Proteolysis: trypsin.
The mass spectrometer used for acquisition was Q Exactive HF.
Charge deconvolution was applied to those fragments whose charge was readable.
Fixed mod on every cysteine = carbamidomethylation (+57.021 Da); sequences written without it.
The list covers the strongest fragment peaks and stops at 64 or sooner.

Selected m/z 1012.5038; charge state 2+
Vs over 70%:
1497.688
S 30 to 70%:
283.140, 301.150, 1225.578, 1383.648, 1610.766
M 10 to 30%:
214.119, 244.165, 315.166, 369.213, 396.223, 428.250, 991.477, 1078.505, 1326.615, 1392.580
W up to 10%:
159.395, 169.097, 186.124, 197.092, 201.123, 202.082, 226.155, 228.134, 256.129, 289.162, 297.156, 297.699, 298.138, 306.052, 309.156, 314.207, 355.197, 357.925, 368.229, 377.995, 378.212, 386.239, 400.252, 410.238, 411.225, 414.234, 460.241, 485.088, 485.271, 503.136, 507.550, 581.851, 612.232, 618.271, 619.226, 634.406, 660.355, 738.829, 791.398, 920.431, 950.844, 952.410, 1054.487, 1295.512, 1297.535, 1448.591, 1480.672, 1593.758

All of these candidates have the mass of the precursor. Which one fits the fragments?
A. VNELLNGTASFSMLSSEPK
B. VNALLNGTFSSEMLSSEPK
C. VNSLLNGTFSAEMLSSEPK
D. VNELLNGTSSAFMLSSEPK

C, sequence VNSLLNGTFSAEMLSSEPK.

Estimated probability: 0.99
Marked peaks: 186.124: a2; 197.092: b2-NH3; 201.123: internal SL; 202.082: internal NS; 214.119: b2; 226.155: y2-H2O; 228.134: internal LN; 244.165: y2; 283.140: b3-H2O; 297.156: internal NSL-H2O; 301.150: b3; 314.207: internal SLL; 315.166: internal NSL; 355.197: y3-H2O; 386.239: a4; 396.223: b4-H2O; 414.234: b4; 428.250: internal NSLL; 460.241: y4; 660.355: y6; 791.398: y7; 920.431: y8; 991.477: y9; 1078.505: y10; 1225.578: y11; 1326.615: y12; 1383.648: y13; 1480.672: y14-NH3; 1497.688: y14; 1593.758: y15-NH3; 1610.766: y15